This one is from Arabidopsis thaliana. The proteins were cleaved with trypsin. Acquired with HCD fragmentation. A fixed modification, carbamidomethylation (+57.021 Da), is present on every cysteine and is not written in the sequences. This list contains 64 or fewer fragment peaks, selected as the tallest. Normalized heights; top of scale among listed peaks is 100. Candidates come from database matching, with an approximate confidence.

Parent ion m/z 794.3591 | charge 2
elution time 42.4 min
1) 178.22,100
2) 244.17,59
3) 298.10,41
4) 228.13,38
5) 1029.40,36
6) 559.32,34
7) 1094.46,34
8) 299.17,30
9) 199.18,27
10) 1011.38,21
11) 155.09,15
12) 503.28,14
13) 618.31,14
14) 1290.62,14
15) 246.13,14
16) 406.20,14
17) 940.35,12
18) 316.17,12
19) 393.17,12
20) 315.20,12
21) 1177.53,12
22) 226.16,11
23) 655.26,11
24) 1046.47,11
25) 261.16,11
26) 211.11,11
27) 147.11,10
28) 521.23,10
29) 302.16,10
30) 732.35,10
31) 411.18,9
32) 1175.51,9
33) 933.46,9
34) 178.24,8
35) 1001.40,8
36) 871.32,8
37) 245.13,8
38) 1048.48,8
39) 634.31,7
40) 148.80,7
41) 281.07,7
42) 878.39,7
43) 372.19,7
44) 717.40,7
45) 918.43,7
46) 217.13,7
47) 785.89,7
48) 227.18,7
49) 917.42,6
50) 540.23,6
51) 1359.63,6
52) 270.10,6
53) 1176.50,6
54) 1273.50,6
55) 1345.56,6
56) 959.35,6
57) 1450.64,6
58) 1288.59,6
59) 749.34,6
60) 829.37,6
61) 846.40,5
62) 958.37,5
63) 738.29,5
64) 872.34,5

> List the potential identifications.
HCIEDTDSAPFAPK, 0.99

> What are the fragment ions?
| m/z | ion |
|---|---|
| 147.11 | y1+ |
| 226.16 | y2-H2O+ |
| 244.17 | y2+ |
| 270.10 | a2+ |
| 298.10 | b2+ |
| 315.20 | y3+ |
| 316.17 | internal-APF |
| 393.17 | b3-H2O+ |
| 411.18 | b3+ |
| 540.23 | b4+ |
| 559.32 | y5+ |
| 655.26 | b5+ |
| 717.40 | y7+ |
| 738.29 | b6-H2O+ |
| 871.32 | b7+ |
| 933.46 | y9+ |
| 940.35 | b8-H2O+ |
| 958.37 | b8+ |
| 1001.40 | a9+ |
| 1011.38 | b9-H2O+ |
| 1029.40 | b9+ |
| 1048.48 | y10+ |
| 1177.53 | y11+ |
| 1273.50 | b11+ |
| 1290.62 | y12+ |
| 1450.64 | y13+ |